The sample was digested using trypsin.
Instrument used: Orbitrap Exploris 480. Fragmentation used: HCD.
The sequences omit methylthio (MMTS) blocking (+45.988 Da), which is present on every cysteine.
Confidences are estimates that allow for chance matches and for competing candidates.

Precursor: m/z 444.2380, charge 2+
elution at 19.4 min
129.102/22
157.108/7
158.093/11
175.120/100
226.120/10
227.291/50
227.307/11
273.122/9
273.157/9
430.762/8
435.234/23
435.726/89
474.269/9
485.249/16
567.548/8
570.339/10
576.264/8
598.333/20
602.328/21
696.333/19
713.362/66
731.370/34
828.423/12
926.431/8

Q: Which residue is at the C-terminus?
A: Arginine (R).

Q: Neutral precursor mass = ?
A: Result 886.461 Da; calc: (m/z − 1.00728) × 2.

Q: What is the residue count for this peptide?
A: Its length is 7 residues.

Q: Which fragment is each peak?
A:
- 175.12: y1 +R
- 474.27: y4 +ALD
- 602.33: y5 +Q
- 731.37: y6 +E
- 485.25: b4
- 598.33: b5 +L
- 713.36: b6 +D
- 157.11: y1-18
- 158.09: y1-17
- 273.12: y2-17
- 696.33: b6-17
- 570.34: a5
- 435.23: prec-18^2
- 435.73: prec-17^2

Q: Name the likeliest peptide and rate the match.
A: {"REQALDR": "firm"}

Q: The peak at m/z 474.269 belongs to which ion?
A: That peak, m/z 474.269, is y4: the last 4 residues (ALDR), charge 1+.

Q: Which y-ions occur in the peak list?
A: y1, y4, y5 and y6.

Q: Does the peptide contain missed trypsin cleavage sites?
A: Missed cleavages: 1; C-terminal to R1.

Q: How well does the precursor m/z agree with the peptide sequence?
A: Theoretical m/z 444.2383; mass error -0.7 ppm.